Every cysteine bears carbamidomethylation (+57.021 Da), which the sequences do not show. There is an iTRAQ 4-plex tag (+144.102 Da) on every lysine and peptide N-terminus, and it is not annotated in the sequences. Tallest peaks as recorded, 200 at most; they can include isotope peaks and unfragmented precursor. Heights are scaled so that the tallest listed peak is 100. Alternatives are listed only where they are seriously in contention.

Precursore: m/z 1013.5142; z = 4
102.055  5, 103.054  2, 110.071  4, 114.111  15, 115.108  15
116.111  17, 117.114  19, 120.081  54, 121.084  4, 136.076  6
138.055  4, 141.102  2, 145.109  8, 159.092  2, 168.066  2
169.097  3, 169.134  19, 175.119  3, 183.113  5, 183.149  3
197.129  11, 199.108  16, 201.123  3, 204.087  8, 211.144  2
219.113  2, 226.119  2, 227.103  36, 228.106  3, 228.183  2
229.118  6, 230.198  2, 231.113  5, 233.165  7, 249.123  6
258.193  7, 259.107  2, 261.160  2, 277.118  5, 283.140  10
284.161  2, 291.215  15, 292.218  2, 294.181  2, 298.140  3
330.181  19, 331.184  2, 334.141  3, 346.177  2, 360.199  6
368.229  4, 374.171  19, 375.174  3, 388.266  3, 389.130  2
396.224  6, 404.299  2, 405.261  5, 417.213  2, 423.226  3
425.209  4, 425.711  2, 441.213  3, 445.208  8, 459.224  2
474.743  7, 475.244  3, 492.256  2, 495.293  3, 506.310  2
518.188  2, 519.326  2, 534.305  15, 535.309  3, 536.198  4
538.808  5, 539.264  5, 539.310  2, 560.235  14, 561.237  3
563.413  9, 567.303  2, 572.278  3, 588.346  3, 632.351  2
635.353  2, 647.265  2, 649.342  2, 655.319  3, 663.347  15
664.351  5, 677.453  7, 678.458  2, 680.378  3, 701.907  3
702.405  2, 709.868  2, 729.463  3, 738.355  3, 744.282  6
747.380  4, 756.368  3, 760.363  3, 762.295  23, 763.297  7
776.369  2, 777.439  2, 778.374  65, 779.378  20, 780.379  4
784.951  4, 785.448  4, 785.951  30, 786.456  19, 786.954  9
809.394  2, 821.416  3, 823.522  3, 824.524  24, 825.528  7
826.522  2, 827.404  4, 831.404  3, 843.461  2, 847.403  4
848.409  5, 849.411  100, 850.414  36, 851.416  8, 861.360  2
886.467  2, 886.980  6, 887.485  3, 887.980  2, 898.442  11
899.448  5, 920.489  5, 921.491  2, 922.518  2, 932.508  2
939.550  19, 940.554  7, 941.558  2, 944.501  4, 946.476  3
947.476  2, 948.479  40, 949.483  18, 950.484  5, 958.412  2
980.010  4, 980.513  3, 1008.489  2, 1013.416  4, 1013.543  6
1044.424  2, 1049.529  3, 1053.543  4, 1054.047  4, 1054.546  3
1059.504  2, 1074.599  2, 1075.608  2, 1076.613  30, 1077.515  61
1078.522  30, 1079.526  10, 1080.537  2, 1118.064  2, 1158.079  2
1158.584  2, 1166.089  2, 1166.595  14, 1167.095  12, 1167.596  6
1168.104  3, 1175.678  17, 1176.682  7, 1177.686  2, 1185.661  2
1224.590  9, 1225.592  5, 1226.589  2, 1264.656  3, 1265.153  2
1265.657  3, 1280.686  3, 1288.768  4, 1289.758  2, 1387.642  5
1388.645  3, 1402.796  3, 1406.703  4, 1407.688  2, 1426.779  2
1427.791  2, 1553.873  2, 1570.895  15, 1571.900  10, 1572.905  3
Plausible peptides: {"IFEEDAVEFISVPVPEFADSDPANIVHDFNKK": "90%"}
Modified residues: only the fixed ones
Chemical formula: C178[13C]9H280N41[15N]3O56
Intensity explained: 81%
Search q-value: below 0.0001
Source protein: Integral membrane protein 2B (Itm2b, O89051)
Location: 121-152
Organism: Mus musculus
Residues whose order the peaks leave open: I10-V12, P13-V14, P22-A23
Ions assigned: immonium E at 102.055, immonium H at 110.071, tag reporter at 114.111, tag reporter at 115.108, tag reporter at 116.111, tag reporter at 117.114, immonium F at 120.081, immonium F isotope at 121.084, internal PA-CO at 141.102, cleaved tag at 145.109, internal PA at 169.097, internal VP-CO at 169.134, internal IS-H2O at 183.113, internal VP at 197.129, internal PE-CO at 199.108, internal IS at 201.123, internal FA at 219.113, internal PE at 227.103, internal PE isotope at 228.106, internal VE at 229.118, a1 at 230.198, internal FI-CO at 233.165, internal FE-CO at 249.123, b1 at 258.193, internal FE-H2O at 259.107, internal FI at 261.160, internal FE at 277.118, internal PAN at 283.140, internal SVP at 284.161, y1 at 291.215, y1 isotope at 292.218, internal PVP at 294.181, internal FAD at 334.141, internal PEF at 374.171, internal PEF isotope at 375.174, internal ADSD at 389.130, internal PANI at 396.224, b2 at 405.261, internal PVPE at 423.226, internal PEFA at 445.208, internal PANIV at 495.293, a3 at 506.310, b3 at 534.305, b3 isotope at 535.309, y6^2+ at 538.808, y6^2+ isotope at 539.310, internal PEFAD at 560.235, internal PEFAD isotope at 561.237, y2 at 563.413, y7^2+ at 588.346, internal PANIVH at 632.351, a4 at 635.353, internal PEFADS at 647.265, internal DFNK at 649.342, b4 at 663.347, b4 isotope at 664.351, y3 at 677.453, y3 isotope at 678.458, y9^2+ at 701.907, y9^2+ isotope at 702.405, b5-H2O at 760.363, y11-NH3^2+ at 777.439, b5 at 778.374, b5 isotope at 779.378, b5 2nd isotope at 780.379, y11^2+ at 785.951, y11^2+ isotope at 786.456, y11^2+ 2nd isotope at 786.954, a6 at 821.416, y4 at 824.524, y4 isotope at 825.528, b6-H2O at 831.404, y12^2+ at 843.461, b6 at 849.411, b6 isotope at 850.414, b6 2nd isotope at 851.416, y13^2+ at 886.980, y13^2+ isotope at 887.485, y13^2+ 2nd isotope at 887.980, a7 at 920.489, a7 isotope at 921.491, y5-NH3 at 922.518, y5 at 939.550, y5 isotope at 940.554, y5 2nd isotope at 941.558, y14^2+ at 944.501, b7 at 948.479, b7 isotope at 949.483, b7 2nd isotope at 950.484, y15^2+ at 980.010, y15^2+ isotope at 980.513, a8 at 1049.529, y16^2+ at 1053.543, y16^2+ isotope at 1054.047, y16^2+ 2nd isotope at 1054.546, b8-H2O at 1059.504, y6 at 1076.613, b8 at 1077.515, b8 isotope at 1078.522, b8 2nd isotope at 1079.526, b8 3rd isotope at 1080.537, y17^2+ at 1118.064, y18-NH3^2+ at 1158.079, y18-NH3^2+ isotope at 1158.584, y18^2+ at 1166.595, y18^2+ isotope at 1167.095, y18^2+ 2nd isotope at 1167.596, y18^2+ 3rd isotope at 1168.104, y7 at 1175.678, y7 isotope at 1176.682, y7 2nd isotope at 1177.686, b9 at 1224.590, b9 isotope at 1225.592, b9 2nd isotope at 1226.589, y20^2+ at 1264.656, y20^2+ isotope at 1265.153, y20^2+ 2nd isotope at 1265.657, y8 at 1288.768, y9 at 1402.796, b11-H2O at 1406.703, y11-NH3 at 1553.873, y11 at 1570.895, y11 isotope at 1571.900, y11 2nd isotope at 1572.905

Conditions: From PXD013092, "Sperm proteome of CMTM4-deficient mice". Biological source: Mus musculus. The sample: material: sperm; itraq mix: Cmtm4 knockout and wild type. Protease: trypsin. Instrument: Q Exactive.